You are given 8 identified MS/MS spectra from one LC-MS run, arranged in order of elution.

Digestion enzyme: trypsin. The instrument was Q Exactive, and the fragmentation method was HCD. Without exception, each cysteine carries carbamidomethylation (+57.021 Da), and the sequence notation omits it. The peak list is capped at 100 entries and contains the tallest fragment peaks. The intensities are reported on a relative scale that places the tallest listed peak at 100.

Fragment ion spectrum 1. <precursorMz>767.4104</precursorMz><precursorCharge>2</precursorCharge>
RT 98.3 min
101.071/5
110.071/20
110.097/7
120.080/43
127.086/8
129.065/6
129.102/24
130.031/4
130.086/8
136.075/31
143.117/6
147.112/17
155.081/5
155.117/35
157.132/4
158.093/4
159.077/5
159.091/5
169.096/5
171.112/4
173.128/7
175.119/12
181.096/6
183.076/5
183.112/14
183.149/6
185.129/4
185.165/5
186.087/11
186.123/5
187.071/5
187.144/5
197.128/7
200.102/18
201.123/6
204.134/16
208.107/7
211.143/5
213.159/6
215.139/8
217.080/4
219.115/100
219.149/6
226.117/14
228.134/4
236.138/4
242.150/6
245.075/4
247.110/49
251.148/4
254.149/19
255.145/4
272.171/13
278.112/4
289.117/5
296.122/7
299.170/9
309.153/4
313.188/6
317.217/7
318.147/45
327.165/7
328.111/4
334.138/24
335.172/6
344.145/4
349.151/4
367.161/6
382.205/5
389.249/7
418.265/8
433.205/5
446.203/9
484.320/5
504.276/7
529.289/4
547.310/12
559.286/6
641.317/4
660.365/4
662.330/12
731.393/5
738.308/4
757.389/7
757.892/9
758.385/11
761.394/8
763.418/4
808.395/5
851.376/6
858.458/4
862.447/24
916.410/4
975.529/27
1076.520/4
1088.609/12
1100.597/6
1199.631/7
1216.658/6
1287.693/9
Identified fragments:
  147.112 y1
  204.134 y2
  317.217 y3
  418.265 y4
  547.310 y5
  662.330 y6
  761.394 y7
  862.447 y8
  975.529 y9
  1088.609 y10
  1216.658 y11
  1287.693 y12
  247.110 b2
  318.147 b3
  446.203 b4
  559.286 b5
  129.102 y1-H2O
  130.086 y1-NH3
  186.123 y2-H2O
  529.289 y5-H2O
  1199.631 y11-NH3
  183.112 b2-CH4SO
  254.149 b3-CH4SO
  382.205 b4-CH4SO
  219.115 a2
  299.170 int VAQ
  313.188 int AQL
  344.145 int VDE
  101.071 imm(Q)
Shortlist: {"M[Oxidation]VAQLLTVDETLGK": "99%"}
Error: -3.7 ppm
Explained intensity: 46%
Cleavages seen: 12 of 13
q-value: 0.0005
Observed mass: 1532.806 Da

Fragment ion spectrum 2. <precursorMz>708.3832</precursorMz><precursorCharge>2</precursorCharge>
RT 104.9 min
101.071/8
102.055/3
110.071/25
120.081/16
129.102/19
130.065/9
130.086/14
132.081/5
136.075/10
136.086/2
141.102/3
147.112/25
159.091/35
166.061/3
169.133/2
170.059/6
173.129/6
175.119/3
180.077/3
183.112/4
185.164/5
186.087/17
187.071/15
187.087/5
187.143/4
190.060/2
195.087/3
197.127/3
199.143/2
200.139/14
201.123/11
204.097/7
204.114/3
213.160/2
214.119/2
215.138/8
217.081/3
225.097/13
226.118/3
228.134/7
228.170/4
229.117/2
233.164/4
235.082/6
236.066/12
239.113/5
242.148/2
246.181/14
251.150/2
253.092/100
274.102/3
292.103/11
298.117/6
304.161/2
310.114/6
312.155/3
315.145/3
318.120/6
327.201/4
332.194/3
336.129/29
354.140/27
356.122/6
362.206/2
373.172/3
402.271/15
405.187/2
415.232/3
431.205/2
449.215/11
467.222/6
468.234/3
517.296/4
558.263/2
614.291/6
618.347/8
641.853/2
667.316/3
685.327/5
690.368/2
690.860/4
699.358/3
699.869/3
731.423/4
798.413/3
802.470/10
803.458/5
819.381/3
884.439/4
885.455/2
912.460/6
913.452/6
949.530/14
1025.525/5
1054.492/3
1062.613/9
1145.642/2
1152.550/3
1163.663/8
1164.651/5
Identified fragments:
  147.112 y1
  246.181 y2
  402.271 y4
  517.296 y5
  618.347 y6
  731.423 y7
  802.470 y8
  949.530 y9
  1062.613 y10
  1163.663 y11
  253.092 b2
  354.140 b3
  467.222 b4
  614.291 b5
  685.327 b6
  798.413 b7
  129.102 y1-H2O
  130.086 y1-NH3
  228.170 y2-H2O
  1145.642 y11-H2O
  641.853 y12-H2O++
  235.082 b2-H2O
  336.129 b3-H2O
  449.215 b4-H2O
  667.316 b6-H2O
  225.097 a2
  699.869 precursor-NH3++
  187.143 int TL-CO
  197.127 int TL-H2O
  199.143 int VV
  215.138 int TL
  217.081 int TD
  239.113 int HT
  274.102 int TDG
  332.194 int LFA
  362.206 int TLF
  373.172 int TDGV
  110.071 imm(H)
  120.081 imm(F)
Shortlist: {"DHTLFALTDGVVK": "99%"}
Error: +4.4 ppm
Explained intensity: 57%
Cleavages seen: 10 of 12
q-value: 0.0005
Observed mass: 1414.752 Da

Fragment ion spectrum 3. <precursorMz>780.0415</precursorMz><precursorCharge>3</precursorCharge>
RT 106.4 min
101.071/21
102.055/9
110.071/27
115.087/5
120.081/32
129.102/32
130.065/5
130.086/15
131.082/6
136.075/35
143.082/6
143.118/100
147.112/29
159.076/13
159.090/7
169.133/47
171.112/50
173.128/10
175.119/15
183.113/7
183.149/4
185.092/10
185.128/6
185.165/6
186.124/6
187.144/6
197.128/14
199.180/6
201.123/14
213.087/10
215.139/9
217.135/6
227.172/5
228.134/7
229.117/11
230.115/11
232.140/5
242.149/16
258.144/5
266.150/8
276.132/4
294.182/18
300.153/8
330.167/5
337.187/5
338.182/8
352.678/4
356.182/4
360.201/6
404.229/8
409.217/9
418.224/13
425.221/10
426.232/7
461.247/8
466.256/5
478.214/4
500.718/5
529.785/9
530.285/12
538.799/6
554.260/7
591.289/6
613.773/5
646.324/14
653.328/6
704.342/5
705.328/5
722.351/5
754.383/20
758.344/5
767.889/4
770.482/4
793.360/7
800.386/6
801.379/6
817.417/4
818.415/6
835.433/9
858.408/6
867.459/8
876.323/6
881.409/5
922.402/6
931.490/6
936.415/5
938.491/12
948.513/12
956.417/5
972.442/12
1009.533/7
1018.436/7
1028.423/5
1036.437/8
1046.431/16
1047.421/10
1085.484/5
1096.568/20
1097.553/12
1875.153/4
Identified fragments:
  147.112 y1
  294.182 y2
  425.221 y3
  554.260 y4
  653.328 y5
  754.383 y6
  867.459 y7
  938.491 y8
  1009.533 y9
  1096.568 y10
  171.112 b2
  300.153 b3
  1046.431 b9
  129.102 y1-H2O
  130.086 y1-NH3
  1028.423 b9-H2O
  143.118 a2
  1018.436 a9
  230.115 int SAA
  258.144 int VSA
  330.167 int VET
  426.232 int PVSAA
  101.071 imm(Q)
  102.055 imm(E)
  110.071 imm(H)
  120.081 imm(F)
  136.075 imm(Y)
Shortlist: {"AVETYQHGCPVSAALTVEMFK": "99%"}
Error: -4.6 ppm
Explained intensity: 48%
Cleavages seen: 13 of 20
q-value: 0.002
Observed mass: 2337.103 Da

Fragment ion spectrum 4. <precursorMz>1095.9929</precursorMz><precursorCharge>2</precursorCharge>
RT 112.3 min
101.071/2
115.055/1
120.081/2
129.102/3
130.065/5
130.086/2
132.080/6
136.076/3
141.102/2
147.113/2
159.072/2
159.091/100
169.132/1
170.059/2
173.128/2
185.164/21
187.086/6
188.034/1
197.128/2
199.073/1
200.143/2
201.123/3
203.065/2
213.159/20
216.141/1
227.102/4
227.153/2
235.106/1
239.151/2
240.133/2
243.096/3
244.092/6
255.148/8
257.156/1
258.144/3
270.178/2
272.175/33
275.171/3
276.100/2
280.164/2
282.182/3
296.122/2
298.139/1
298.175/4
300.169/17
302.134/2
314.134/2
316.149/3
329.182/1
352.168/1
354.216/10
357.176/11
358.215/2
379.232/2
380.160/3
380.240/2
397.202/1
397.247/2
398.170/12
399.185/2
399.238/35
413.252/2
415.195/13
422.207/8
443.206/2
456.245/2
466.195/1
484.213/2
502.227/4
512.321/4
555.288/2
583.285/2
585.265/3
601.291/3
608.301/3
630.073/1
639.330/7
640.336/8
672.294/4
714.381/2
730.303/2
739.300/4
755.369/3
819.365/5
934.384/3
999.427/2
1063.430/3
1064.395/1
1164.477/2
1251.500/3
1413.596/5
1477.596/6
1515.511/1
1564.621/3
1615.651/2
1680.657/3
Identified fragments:
  147.113 y1
  275.171 y2
  422.207 y3
  585.265 y4
  672.294 y5
  819.365 y6
  934.384 y7
  1063.430 y8
  1164.477 y9
  1251.500 y10
  1477.596 y12
  739.300 y12++
  1564.621 y13
  213.159 b2
  399.238 b3
  512.321 b4
  714.381 b6
  129.102 y1-H2O
  130.086 y1-NH3
  257.156 y2-H2O
  258.144 y2-NH3
  608.301 y5-CH4SO
  755.369 y6-CH4SO
  999.427 y8-CH4SO
  730.303 y12-H2O++
  185.164 a2
  203.065 int DS
  227.102 int PE
  235.106 int FS
  272.175 int IW-CO
  276.100 int M[Oxidation]Q
  296.122 int SPE-H2O
  298.139 int IDS-H2O
  300.169 int IW
  314.134 int SPE
  316.149 int IDS
  380.160 int FSY-H2O
  398.170 int FSY
  413.252 int IWI
  415.195 int WID
  502.227 int WIDS
  101.071 imm(Q)
  120.081 imm(F)
  136.076 imm(Y)
  159.091 imm(W)
Shortlist: {"VIWIDSPESTEDFSYM[Oxidation]QK": "99%"}
Error: -5.2 ppm
Explained intensity: 70%
Cleavages seen: 15 of 17
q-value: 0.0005
Observed mass: 2189.971 Da

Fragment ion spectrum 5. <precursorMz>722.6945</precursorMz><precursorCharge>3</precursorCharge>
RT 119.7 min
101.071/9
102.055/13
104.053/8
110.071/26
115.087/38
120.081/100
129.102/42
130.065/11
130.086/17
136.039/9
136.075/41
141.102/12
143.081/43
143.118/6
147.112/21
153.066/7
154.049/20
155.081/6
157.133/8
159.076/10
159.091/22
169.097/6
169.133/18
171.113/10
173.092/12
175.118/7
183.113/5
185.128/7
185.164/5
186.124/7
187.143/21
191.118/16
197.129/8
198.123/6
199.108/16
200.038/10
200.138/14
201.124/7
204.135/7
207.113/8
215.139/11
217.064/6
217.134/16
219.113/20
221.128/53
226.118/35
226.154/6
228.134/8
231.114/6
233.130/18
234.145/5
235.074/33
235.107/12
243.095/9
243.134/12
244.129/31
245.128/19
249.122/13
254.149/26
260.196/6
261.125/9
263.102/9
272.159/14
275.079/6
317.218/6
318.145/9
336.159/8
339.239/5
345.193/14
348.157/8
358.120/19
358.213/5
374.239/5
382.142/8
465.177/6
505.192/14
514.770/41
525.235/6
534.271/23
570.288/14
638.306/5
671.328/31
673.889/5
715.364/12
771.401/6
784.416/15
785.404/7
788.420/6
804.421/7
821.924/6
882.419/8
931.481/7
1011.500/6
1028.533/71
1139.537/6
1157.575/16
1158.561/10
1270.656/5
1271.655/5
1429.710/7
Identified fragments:
  147.112 y1
  260.196 y2
  374.239 y3
  534.271 y4
  671.328 y5
  784.416 y6
  931.481 y7
  1028.533 y8
  514.770 y8++
  1157.575 y9
  1270.656 y10
  143.081 b2
  244.129 b3
  129.102 y1-H2O
  130.086 y1-NH3
  1011.500 y8-NH3
  570.288 y9-H2O++
  226.118 b3-H2O
  115.087 a2
  254.149 int IGT-H2O
  272.159 int IGT
  318.145 int M[Oxidation]IG
  348.157 int SM[Oxidation]I
  358.213 int PFL
  382.142 int FSM[Oxidation]
  102.055 imm(E)
  104.053 imm(M)
  110.071 imm(H)
  120.081 imm(F)
  1271.655 y10 isotope
Shortlist: {"AATFSM[Oxidation]IGTIEPFLHCNLK": "99%"}
Error: -1.5 ppm
Explained intensity: 47%
Cleavages seen: 12 of 18
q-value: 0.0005
Observed mass: 2165.062 Da

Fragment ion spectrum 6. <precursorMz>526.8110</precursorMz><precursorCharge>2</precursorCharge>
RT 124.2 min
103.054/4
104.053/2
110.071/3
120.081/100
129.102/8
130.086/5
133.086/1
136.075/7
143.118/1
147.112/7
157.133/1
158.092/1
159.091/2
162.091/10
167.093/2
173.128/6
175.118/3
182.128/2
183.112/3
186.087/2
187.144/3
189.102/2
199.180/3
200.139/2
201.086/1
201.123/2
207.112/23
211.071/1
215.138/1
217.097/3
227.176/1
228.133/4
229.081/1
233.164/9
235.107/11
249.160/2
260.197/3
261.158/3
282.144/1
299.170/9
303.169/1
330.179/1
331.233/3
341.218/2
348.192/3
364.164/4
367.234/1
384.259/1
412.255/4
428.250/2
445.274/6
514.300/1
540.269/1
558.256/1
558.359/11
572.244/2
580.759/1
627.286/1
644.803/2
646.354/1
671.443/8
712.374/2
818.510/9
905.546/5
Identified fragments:
  147.112 y1
  260.197 y2
  331.233 y3
  445.274 y4
  558.359 y5
  671.443 y6
  818.510 y7
  905.546 y8
  235.107 b2
  129.102 y1-H2O
  130.086 y1-NH3
  428.250 y4-NH3
  217.097 b2-H2O
  364.164 b3-H2O
  207.112 a2
  158.092 int NA-CO
  186.087 int NA
  199.180 int LL-CO
  200.139 int LN-CO
  227.176 int LL
  228.133 int LN
  233.164 int FL-CO
  261.158 int FL
  299.170 int LNA
  330.179 int SFL-H2O
  341.218 int LLN
  348.192 int SFL
  412.255 int LLNA
  120.081 imm(F)
Shortlist: {"FSFLLNALK": "99%"}
Error: +0.8 ppm
Explained intensity: 76%
Cleavages seen: 8 of 8
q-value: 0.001
Observed mass: 1051.607 Da

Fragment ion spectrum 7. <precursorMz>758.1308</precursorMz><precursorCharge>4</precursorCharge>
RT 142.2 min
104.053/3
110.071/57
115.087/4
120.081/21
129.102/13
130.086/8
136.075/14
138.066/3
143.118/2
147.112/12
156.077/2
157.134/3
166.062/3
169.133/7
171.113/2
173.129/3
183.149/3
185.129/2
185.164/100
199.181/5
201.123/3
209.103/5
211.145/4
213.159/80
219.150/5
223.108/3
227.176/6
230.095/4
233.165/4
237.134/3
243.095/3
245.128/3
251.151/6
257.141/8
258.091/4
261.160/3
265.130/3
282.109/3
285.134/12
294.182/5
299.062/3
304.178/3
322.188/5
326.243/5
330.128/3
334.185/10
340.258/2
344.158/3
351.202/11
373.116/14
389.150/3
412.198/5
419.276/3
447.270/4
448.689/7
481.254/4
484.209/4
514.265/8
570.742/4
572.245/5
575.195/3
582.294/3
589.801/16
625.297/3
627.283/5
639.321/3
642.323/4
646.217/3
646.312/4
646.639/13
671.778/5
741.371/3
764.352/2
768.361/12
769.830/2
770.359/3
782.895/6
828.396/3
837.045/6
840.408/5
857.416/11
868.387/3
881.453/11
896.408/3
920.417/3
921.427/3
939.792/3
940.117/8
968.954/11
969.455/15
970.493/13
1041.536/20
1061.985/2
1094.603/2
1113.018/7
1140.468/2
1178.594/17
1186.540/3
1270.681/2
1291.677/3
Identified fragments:
  147.112 y1
  294.182 y2
  351.202 y3
  514.265 y4
  642.323 y5
  857.416 y7
  970.493 y8
  1041.536 y9
  1178.594 y10
  589.801 y10++
  1291.677 y11
  782.895 y14++
  840.408 y15++
  968.954 y17++
  646.312 y17+++
  1061.985 y19++
  939.792 y25+++
  213.159 b2
  326.243 b3
  129.102 y1-H2O
  130.086 y1-NH3
  625.297 y5-NH3
  185.164 a2
  157.134 int AI-CO
  173.129 int LS-CO
  183.149 int IP-CO
  185.129 int AI
  201.123 int LS
  209.103 int HA
  211.145 int IP
  230.095 int PC-CO
  237.134 int VH
  251.151 int IH
  257.141 int HF-CO
  258.091 int PC
  285.134 int HF
  322.188 int AIH
  334.185 int PVH
  344.158 int SQQ
  373.116 int PCD
  389.150 int DMAA
  447.270 int IPVH
  481.254 int PVHF
  575.195 int PCDMA
  639.321 int PVHFTG
  104.053 imm(M)
  110.071 imm(H)
  120.081 imm(F)
  136.075 imm(Y)
  969.455 y17++ isotope
Shortlist: {"IVIPVHFTGEPCDMAAIHALSQQYGFK": "99%"}
Error: +0.1 ppm
Explained intensity: 73%
Cleavages seen: 16 of 26
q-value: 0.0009
Observed mass: 3028.494 Da

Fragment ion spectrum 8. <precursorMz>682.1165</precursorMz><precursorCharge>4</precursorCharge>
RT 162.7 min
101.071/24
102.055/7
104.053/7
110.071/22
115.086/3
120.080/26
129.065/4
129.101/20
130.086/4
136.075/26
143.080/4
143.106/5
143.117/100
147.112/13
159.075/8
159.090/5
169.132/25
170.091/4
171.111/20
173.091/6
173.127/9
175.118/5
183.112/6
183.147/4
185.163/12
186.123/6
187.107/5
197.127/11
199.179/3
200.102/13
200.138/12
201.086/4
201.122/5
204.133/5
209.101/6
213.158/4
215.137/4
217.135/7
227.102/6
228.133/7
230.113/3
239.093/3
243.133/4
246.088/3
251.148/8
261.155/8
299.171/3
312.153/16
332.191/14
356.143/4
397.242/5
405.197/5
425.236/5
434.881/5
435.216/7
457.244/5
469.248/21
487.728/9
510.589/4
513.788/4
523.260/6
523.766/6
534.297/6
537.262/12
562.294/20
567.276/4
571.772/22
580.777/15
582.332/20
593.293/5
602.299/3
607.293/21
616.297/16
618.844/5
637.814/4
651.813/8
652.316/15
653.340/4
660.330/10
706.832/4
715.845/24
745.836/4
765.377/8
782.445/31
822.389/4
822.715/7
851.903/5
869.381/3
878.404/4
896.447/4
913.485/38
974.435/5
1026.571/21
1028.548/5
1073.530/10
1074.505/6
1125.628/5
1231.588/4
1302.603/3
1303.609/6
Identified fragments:
  147.112 y1
  204.133 y2
  261.155 y3
  332.191 y4
  469.248 y5
  582.332 y6
  782.445 y8
  913.485 y9
  457.244 y9++
  1026.571 y10
  513.788 y10++
  1125.628 y11
  171.111 b2
  129.101 y1-H2O
  130.086 y1-NH3
  186.123 y2-H2O
  187.107 y2-NH3
  618.844 y12-NH3++
  143.117 a2
  230.113 int SAA
  299.171 int AQV
  312.153 int PVD
  356.143 int PEE
  425.236 int IPVD
  562.294 int PVDIH
  101.071 imm(Q)
  102.055 imm(E)
  104.053 imm(M)
  110.071 imm(H)
Shortlist: {"GIPVDIHPEEGVSAAQVIMTVLHAGGK": "90%"}
Error: +3.7 ppm
Explained intensity: 45%
Cleavages seen: 11 of 26
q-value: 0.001
Observed mass: 2724.437 Da